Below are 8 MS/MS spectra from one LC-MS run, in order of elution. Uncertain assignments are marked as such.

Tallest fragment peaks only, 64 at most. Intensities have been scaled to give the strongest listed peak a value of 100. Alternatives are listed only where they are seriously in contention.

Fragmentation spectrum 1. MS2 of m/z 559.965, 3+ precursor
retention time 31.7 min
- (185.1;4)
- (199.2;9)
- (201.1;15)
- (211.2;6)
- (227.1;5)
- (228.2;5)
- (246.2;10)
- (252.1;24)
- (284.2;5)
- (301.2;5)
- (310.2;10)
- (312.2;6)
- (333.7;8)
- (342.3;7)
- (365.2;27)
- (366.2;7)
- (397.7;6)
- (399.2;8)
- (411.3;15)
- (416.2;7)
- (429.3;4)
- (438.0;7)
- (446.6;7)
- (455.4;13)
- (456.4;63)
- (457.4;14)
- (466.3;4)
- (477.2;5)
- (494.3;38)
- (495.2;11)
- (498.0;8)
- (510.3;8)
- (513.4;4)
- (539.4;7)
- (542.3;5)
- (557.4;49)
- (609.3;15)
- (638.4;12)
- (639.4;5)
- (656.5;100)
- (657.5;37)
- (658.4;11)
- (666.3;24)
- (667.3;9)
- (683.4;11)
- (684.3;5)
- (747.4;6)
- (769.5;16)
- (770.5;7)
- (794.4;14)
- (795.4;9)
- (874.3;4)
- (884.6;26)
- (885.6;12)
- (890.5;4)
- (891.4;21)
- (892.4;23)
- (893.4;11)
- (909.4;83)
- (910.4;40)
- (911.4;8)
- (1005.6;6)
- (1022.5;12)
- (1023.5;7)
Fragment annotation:
246.2	y2 +VK
456.4	y4 +PL
557.4	y5 +T
656.5	y6 +V
769.5	y7 +I
884.6	y8 +D
252.1	b2 +NH
365.2	b3 +I
494.3	b4 +E
609.3	b5 +N[Deamidated]
666.3	b6 +G
333.7	b6²⁺
794.4	b7 +Q
397.7	b7²⁺
909.4	b8 +D
455.4	b8²⁺
1022.5	b9 +I
342.3	y3-NH3
539.4	y5-H2O
477.2	b4-NH3
891.4	b8-H2O
892.4	b8-NH3
466.3	a4
638.4	y6-H2O or a6
366.2	b3 13C
457.4	y4 13C
495.2	b4 13C
667.3	b6 13C
770.5	y7 13C
795.4	b7 13C
885.6	y8 13C
893.4	b8-NH3 13C
910.4	b8 13C
1023.5	b9 13C
Proposed peptide: NHIEN[Deamidated]GQDIVTPLVK
Conf.: 0.95
Competing matches: -
Theoretical neutral mass: 1676.8733 Da
Bonds covered: 11 of 14
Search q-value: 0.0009

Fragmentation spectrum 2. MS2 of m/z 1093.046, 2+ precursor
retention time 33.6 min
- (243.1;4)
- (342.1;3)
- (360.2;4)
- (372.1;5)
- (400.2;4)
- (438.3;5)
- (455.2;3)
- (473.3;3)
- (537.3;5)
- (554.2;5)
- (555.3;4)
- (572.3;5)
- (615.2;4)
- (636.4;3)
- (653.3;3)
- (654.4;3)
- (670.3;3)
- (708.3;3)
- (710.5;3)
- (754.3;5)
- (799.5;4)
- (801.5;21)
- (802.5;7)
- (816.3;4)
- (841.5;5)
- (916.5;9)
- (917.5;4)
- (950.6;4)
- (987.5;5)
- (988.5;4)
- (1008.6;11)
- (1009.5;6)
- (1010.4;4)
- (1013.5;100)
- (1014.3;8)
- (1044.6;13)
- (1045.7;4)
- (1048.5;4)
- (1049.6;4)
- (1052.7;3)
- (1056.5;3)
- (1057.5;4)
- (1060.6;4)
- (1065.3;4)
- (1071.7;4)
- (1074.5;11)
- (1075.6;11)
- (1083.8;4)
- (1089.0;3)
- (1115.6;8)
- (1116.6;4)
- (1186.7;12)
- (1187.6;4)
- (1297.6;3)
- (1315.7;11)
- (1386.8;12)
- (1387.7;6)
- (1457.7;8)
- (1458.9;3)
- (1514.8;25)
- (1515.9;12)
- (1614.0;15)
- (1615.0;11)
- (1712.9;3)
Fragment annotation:
360.2	y3 +NAR
801.5	y8
916.5	y9 +N[Deamidated]
987.5	y10 +A
1044.6	y11 +G
1115.6	y12 +A
1186.7	y13 +A
1315.7	y14 +E
1386.8	y15 +A
1457.7	y16 +A
1514.8	y17 +G
1614.0	y18 +V
243.1	b3 +GNA
372.1	b4 +E
572.3	b6 +TV
799.5	b9 +VGA
1297.6	y14-H2O
455.2	b5-H2O
554.2	b6-H2O
653.3	b7-H2O
654.4	b7-NH3
710.5	b8-H2O
1052.7	b12-H2O
802.5	y8 13C
917.5	y9 13C
988.5	y10 13C
1045.7	y11 13C
1116.6	y12 13C
1187.6	y13 13C
1387.7	y15 13C
1458.9	y16 13C
1515.9	y17 13C
1615.0	y18 13C
Proposed peptide: GNAETVVGAAEAAGAN[Deamidated]GGTIINAR
Conf.: 0.85
Competing matches: -
Theoretical neutral mass: 2184.0771 Da
Bonds covered: 14 of 23
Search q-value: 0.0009

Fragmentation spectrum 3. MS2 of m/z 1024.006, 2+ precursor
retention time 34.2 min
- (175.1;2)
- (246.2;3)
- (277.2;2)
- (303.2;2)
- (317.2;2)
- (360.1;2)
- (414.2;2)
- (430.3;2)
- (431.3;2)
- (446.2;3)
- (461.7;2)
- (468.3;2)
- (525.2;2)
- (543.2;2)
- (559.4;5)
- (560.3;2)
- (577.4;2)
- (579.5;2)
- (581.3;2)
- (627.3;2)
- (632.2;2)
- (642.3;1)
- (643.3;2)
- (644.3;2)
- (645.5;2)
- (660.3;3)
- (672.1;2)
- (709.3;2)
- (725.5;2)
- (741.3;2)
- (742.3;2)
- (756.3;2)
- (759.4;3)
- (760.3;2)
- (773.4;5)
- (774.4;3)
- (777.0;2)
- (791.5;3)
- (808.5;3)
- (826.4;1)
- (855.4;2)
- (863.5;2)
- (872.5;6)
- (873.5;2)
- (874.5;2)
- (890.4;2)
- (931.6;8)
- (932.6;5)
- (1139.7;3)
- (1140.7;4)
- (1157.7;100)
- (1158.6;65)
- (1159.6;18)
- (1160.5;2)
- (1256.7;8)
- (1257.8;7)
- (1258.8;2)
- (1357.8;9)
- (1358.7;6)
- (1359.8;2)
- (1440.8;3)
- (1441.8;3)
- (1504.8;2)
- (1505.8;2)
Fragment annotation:
246.2	y2 +AR
317.2	y3 +A
446.2	y4 +E
559.4	y5 +L
931.6	y9
1157.7	y11 +PE
579.5	y11²⁺
1256.7	y12 +V
1357.8	y13 +T
1504.8	y14 +M[Oxidation]
414.2	b4
543.2	b5 +E
791.5	b7 +M[Oxidation]T
890.4	b8 +V
1139.7	y11-H2O
1140.7	y11-NH3
808.5	y15-H2O²⁺
525.2	b5-H2O
560.3	y5 13C
932.6	y9 13C
1158.6	y11 13C
1257.8	y12 13C
1505.8	y14 13C
Proposed peptide: IN[Deamidated]GQEM[Oxidation]TVPEGTTILEAAR
Conf.: 0.95
Competing matches: -
Theoretical neutral mass: 2045.9939 Da
Bonds covered: 10 of 18

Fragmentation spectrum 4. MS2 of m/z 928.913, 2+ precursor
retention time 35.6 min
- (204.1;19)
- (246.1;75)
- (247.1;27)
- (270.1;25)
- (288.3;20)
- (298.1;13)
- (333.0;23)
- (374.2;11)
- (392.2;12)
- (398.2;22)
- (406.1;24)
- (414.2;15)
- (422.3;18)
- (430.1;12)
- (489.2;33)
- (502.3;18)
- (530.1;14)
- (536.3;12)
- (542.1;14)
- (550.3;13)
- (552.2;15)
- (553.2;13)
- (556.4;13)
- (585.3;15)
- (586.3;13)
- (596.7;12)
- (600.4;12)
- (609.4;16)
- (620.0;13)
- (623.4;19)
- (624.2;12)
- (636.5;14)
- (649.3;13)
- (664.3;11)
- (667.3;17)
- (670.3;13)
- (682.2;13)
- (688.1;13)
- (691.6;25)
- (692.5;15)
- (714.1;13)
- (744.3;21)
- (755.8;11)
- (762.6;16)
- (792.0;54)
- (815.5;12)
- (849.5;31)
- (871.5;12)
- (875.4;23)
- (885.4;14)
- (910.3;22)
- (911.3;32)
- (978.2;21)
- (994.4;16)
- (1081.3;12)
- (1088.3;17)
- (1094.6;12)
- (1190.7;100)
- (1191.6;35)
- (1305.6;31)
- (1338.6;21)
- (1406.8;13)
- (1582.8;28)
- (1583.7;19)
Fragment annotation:
550.3	y4
849.5	y7 +AVE
1190.7	y10 +PDE
1305.6	y11 +D
1406.8	y12 +T
871.5	y15²⁺ +ATY
288.3	b3 +N[Deamidated]AT
552.2	b5 +YT
667.3	b6 +D
270.1	b3-H2O
649.3	b6-H2O
1191.6	y10 13C
Proposed peptide: N[Deamidated]ATYTDPDEAVEFVER
Conf.: 0.95
Competing matches: -
Theoretical neutral mass: 1855.8112 Da
Bonds covered: 7 of 15
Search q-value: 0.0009

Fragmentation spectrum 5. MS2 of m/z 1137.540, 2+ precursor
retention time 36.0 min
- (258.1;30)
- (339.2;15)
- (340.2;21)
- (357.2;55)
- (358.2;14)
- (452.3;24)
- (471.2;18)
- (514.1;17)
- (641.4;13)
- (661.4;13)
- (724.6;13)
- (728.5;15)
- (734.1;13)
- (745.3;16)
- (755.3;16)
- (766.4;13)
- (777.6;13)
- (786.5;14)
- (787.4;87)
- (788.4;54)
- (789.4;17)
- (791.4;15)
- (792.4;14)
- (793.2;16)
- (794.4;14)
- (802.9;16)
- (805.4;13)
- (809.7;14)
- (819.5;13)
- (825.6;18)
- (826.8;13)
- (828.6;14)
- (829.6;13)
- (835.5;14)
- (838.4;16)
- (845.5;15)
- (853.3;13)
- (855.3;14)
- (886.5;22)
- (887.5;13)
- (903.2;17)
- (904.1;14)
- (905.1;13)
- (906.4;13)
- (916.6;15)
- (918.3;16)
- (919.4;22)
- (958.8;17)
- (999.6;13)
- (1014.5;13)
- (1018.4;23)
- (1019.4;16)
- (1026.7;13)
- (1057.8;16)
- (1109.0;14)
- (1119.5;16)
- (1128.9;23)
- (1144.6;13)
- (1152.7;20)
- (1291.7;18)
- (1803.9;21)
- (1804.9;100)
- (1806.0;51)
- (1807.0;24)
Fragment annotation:
787.4	y7
886.5	y8 +V
1144.6	y10 +EQ[Deamidated]
1291.7	y11 +F
1804.9	y16
903.2	y16²⁺
258.1	b2 +QE
357.2	b3 +V
339.2	b3-H2O
340.2	b3-NH3
452.3	b4-H2O
1128.9	parent-H2O²⁺
358.2	b3 13C
788.4	y7 13C
887.5	y8 13C
1806.0	y16 13C
Proposed peptide: QEVLPDATEFEQ[Deamidated]VPEEDVAK
Conf.: 0.45
Competing matches: -

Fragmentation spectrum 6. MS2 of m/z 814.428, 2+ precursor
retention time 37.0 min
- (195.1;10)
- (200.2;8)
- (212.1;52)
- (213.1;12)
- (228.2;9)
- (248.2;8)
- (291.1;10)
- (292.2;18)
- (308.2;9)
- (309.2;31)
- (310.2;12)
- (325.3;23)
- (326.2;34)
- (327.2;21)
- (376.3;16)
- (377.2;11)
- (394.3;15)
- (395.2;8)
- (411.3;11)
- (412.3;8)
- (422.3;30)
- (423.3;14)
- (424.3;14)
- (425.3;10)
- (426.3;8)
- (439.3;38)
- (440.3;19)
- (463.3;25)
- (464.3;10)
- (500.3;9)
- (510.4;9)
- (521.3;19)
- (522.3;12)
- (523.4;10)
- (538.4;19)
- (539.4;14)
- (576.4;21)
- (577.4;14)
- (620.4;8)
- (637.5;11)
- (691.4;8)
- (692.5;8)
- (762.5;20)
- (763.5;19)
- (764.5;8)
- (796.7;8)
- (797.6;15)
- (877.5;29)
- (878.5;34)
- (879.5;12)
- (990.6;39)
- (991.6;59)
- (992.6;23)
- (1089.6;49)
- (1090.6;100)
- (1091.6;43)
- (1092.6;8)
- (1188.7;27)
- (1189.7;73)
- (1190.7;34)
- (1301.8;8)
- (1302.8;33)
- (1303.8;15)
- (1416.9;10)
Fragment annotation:
248.2	y2 +TK
376.3	y4 +GA
463.3	y5 +S
576.4	y6 +L
691.4	y7 +D
762.5	y8 +A
877.5	y9 +D
439.3	y9²⁺
990.6	y10 +L
1089.6	y11 +V
1188.7	y12 +V
1301.8	y13 +L
1416.9	y14 +N[Deamidated]
212.1	b2 +NP
327.2	b3 +N[Deamidated]
440.3	b4 +L
539.4	b5 +V
195.1	b2-NH3
309.2	b3-H2O
422.3	b4-H2O
521.3	b5-H2O
620.4	b6-H2O
464.3	y5 13C
Proposed peptide: NPN[Deamidated]LVVLDADLSGATK
Conf.: 0.70
Competing matches: -

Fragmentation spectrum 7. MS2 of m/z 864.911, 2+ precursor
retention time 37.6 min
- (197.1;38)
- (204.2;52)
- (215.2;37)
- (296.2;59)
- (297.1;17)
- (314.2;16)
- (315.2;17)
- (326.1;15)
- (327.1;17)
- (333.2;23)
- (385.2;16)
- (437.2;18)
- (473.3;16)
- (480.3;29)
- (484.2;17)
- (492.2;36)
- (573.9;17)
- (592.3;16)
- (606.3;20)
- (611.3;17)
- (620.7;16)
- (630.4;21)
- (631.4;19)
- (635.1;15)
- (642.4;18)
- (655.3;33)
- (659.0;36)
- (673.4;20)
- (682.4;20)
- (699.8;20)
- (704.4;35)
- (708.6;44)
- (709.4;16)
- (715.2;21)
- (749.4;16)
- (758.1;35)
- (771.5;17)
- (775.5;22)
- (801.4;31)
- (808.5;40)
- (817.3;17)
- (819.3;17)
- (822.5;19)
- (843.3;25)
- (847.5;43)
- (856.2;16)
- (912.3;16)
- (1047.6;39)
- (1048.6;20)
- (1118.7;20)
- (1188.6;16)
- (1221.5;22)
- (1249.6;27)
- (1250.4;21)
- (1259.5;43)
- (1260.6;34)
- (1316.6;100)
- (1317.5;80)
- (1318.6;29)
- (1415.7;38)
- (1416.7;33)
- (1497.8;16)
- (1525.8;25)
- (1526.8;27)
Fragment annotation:
204.2	y2 +GK
333.2	y3 +E
480.3	y4 +F
611.3	y5 +M
682.4	y6 +A
912.3	y8 +DD
1259.5	y11 +PD[Cation:Na]I
630.4	y11²⁺
1316.6	y12 +G
659.0	y12²⁺
1415.7	y13 +V
708.6	y13²⁺
758.1	y14²⁺ +V
808.5	y15²⁺ +T
215.2	b2 +IT
314.2	b3 +V
704.4	b7
1047.6	b10 +IDD
1118.7	b11 +A
1249.6	b12 +M
1525.8	b14 +FE
315.2	y3-H2O
197.1	b2-H2O
296.2	b3-H2O
385.2	a4
1497.8	a14 or y14-NH3
856.2	parent-H2O²⁺
1048.6	b10 13C
1260.6	y11 13C
1317.5	y12 13C
1416.7	y13 13C
1526.8	b14 13C
Proposed peptide: ITVVGPDIDDAMFEGK with a sodium ion in place of a proton (+21.982 Da) (unlocalised)
Conf.: 0.90
Competing matches: -

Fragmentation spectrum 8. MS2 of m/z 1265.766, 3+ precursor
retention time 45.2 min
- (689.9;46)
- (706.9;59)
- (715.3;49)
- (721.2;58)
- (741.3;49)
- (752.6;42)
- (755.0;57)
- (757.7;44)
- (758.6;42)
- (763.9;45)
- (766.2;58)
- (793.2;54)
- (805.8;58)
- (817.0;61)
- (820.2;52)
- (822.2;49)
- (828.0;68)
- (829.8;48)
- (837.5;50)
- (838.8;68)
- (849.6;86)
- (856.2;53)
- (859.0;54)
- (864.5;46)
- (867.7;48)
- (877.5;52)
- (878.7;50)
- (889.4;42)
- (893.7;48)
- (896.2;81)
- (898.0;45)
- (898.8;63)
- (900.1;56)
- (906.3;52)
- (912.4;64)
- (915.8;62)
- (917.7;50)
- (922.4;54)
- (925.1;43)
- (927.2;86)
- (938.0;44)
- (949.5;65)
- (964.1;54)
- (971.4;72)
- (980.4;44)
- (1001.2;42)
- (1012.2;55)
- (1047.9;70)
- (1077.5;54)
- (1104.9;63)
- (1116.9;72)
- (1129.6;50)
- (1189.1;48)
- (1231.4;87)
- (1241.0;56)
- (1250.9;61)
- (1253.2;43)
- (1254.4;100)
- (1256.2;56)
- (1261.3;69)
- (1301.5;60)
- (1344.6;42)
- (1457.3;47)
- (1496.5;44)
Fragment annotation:
1116.9	y21²⁺
Proposed peptide: LMLLAQSLLVALLALRASSLLRPHGKSLSVGAVQLR
Conf.: 0.40
Competing matches: -

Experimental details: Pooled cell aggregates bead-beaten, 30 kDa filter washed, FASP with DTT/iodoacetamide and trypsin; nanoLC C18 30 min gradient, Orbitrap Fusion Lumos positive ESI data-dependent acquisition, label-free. The sample: organism: enrichment culture (Acetobacterium wieringae and Comamonas sp.); material: cells; medium: H2/bicarbonate minimal medium; treatment: isoprene; time: 10 days. Digest: trypsin. MS instrument: Orbitrap Fusion Lumos | fragmentation: HCD. Fragment m/z values are accurate only to about 0.5.